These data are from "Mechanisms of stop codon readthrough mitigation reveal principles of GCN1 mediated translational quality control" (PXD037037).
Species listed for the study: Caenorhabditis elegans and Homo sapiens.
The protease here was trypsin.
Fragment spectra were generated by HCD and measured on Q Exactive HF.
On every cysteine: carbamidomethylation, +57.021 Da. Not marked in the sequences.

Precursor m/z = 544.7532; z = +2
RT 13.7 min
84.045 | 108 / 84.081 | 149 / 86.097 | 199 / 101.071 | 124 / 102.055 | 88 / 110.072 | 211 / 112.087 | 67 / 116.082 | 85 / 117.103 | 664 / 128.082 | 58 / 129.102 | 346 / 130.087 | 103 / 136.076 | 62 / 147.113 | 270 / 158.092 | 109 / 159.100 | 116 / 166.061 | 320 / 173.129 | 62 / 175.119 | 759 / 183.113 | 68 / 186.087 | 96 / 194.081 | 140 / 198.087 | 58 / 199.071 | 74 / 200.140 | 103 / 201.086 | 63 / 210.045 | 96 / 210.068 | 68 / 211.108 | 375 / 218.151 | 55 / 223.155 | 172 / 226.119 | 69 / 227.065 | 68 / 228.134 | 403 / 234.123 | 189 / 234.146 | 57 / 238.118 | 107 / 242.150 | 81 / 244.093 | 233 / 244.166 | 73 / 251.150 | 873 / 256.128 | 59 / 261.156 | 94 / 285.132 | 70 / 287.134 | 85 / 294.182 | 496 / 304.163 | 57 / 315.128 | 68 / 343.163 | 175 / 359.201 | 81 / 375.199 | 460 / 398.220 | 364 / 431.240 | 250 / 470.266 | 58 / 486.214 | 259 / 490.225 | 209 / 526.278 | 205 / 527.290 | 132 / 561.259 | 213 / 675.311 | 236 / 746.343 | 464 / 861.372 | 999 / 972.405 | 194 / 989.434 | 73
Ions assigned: 175.12 is y(1); 304.16 is y(2); 375.20 is y(3); 490.23 is y(4); 561.26 is y(5); 675.31 is y(6); 746.34 is y(7); 861.37 is y(8); 989.43 is y(9); 228.13 is b(2); 343.16 is b(3); 158.09 is y(1)-17; 287.13 is y(2)-17; 972.41 is y(9)-17; 486.21 is y(9)-18(2+); 211.11 is b(2)-17; 200.14 is a(2); 186.09 is internal AN; 201.09 is internal AE; 244.09 is internal QD; 315.13 is internal QDA; 84.05 is imm(E-18); 101.07 is imm(Q); 102.06 is imm(E); 112.09 is imm(R-17)
Best match: VQDANADAER, probability 99%
Modifications: none
Elemental formula: C42H69N15O19
Calculated mass: 1087.4894 Da
Mass error: +2.2 ppm
Explained intensity: 47%
Cleavages seen: 9 of 9
Source protein: Probable holocytochrome-c-type synthase (cchl-1, P53703)
Position in protein: 10-19
Measured neutral mass: 1087.492 Da